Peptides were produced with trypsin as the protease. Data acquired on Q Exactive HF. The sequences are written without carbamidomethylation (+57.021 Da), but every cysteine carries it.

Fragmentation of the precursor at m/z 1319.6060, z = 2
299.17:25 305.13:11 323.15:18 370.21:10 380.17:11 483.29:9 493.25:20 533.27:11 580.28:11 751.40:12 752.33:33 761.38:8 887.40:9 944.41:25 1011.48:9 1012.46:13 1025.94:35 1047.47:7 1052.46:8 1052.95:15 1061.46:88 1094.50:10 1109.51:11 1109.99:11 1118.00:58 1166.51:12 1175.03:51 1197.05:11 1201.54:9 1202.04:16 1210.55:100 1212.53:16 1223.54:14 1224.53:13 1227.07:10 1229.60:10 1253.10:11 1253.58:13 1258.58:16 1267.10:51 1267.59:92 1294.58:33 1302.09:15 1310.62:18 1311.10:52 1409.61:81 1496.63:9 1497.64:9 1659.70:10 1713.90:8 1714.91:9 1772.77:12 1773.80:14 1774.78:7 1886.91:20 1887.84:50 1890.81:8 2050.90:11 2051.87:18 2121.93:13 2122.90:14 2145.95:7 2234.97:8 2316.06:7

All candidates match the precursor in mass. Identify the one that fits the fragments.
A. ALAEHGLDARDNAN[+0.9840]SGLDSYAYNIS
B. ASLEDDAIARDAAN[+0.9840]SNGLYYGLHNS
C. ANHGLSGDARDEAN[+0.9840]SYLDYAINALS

ANHGLSGDARDEAN[+0.9840]SYLDYAINALS, candidate C. b and y ions matched in the spectrum: 2 for A, 1 for B and 29 for C.

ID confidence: 99%
Labelled peaks: {"299.17": "AIN internal", "305.13": "b3-H2O", "323.15": "b3", "370.21": "AINA internal", "380.17": "b4", "493.25": "b5", "580.28": "b6", "751.40": "y7", "752.33": "b8", "944.41": "b18²⁺", "1025.94": "b19²⁺", "1052.46": "b20-H2O²⁺", "1052.95": "b20-NH3²⁺", "1061.46": "b20²⁺", "1094.50": "b11", "1109.51": "b21-NH3²⁺", "1118.00": "b21²⁺", "1166.51": "b22-NH3²⁺", "1175.03": "b22²⁺", "1201.54": "b23-H2O²⁺", "1202.04": "b23-NH3²⁺", "1210.55": "b23²⁺", "1223.54": "b12", "1227.07": "y23²⁺", "1229.60": "y11", "1258.58": "b24-NH3²⁺", "1267.10": "b24²⁺", "1294.58": "b13", "1310.62": "parent-H2O²⁺", "1311.10": "parent-NH3²⁺", "1409.61": "b14", "1496.63": "b15", "1497.64": "b15 13C", "1659.70": "b16", "1772.77": "b17", "1886.91": "y17", "1887.84": "b18", "2050.90": "b19", "2121.93": "b20", "2145.95": "y20", "2234.97": "b21", "2316.06": "y22"}